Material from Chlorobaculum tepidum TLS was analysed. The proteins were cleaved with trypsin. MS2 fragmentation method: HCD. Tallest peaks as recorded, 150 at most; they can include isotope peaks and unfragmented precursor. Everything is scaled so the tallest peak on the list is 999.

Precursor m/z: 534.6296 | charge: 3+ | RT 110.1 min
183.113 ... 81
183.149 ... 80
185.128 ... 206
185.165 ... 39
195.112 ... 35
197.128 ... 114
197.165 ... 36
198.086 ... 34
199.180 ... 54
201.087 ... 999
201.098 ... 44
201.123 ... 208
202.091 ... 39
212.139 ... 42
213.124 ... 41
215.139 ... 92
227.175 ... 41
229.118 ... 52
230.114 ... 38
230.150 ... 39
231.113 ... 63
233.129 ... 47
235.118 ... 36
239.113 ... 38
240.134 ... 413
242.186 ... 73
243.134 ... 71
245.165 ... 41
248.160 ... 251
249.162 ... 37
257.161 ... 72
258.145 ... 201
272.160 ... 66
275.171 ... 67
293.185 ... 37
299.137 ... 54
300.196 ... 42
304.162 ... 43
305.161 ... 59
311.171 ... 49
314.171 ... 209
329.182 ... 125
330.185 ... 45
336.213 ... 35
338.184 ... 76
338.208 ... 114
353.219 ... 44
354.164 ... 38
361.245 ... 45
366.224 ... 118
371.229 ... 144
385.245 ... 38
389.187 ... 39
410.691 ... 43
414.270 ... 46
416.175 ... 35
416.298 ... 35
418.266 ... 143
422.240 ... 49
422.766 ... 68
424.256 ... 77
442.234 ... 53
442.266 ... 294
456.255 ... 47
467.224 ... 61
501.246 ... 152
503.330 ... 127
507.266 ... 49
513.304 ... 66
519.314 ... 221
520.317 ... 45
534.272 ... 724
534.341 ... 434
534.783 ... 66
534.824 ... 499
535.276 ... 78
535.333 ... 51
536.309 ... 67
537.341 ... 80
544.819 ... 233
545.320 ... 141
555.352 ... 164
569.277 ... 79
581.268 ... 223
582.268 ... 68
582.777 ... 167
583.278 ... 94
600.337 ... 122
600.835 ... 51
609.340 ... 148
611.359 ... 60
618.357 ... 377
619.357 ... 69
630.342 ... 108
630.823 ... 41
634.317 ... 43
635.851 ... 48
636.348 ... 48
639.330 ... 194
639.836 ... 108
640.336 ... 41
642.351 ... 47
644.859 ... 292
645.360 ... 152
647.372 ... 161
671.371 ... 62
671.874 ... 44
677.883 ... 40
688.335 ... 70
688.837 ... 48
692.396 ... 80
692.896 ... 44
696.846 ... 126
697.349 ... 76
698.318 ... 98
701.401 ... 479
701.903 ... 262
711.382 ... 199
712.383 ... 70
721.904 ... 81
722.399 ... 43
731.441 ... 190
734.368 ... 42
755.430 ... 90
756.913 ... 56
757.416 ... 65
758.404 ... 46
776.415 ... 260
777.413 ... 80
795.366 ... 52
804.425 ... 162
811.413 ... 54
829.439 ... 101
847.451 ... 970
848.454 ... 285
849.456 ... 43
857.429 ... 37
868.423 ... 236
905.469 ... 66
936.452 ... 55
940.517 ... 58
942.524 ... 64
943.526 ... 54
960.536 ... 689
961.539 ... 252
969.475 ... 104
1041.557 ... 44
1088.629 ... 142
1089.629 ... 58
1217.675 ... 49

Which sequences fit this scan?
AELAEKIAEQTGLTK
Match confidence: secure, 99%

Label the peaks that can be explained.
internal-LA: 185.128
internal-LT-H2O: 197.128
b2+: 201.087
y4-NH3++: 201.123
b2+ M+1: 202.091
internal-LT: 215.139
internal-QT: 230.114
y2-H2O+: 230.150
internal-EK-H2O: 240.134
internal-KI: 242.186
internal-EL: 243.134
y2+: 248.160
y2+ M+1: 249.162
internal-EK: 258.145
internal-TGL: 272.160
internal-AEK-H2O: 311.171
b3+: 314.171
internal-AEK: 329.182
internal-AEK M+1: 330.185
internal-EKI-H2O: 353.219
y3+: 361.245
internal-EKI: 371.229
internal-EQTG: 416.175
y4+: 418.266
internal-LAEK: 442.266
y5+: 519.314
y5+ M+1: 520.317
y10-NH3++: 536.309
y10++: 544.819
y10++ M+1: 545.320
y11-H2O++: 600.337
y11-H2O++ M+1: 600.835
y11++: 609.340
y6-NH3+: 630.342
y12-H2O++: 635.851
y12-H2O++ M+1: 636.348
b6+: 642.351
y12++: 644.859
y12++ M+1: 645.360
y6+: 647.372
y13-H2O++: 692.396
y13-H2O++ M+1: 692.896
y13++: 701.401
y13++ M+1: 701.903
b7+: 755.430
y14-H2O++: 756.913
y14-NH3++: 757.416
y7-H2O+: 758.404
y7+: 776.415
y7+ M+1: 777.413
y8-H2O+: 829.439
y8+: 847.451
y8+ M+1: 848.454
y8+ M+2: 849.456
y9-H2O+: 942.524
y9-H2O+ M+1: 943.526
y9+: 960.536
y9+ M+1: 961.539
y10+: 1088.629
y10+ M+1: 1089.629
y11+: 1217.675

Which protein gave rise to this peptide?
DNA-binding protein HU-beta (hupB, Q8KG10), residues 4 to 18.

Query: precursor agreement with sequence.
The theoretical value, m/z 534.6297, yields a relative error of -0.1 ppm.

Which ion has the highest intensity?
mz=201.087; ion=b2+; description=the first 2 residues (AE), charge 1+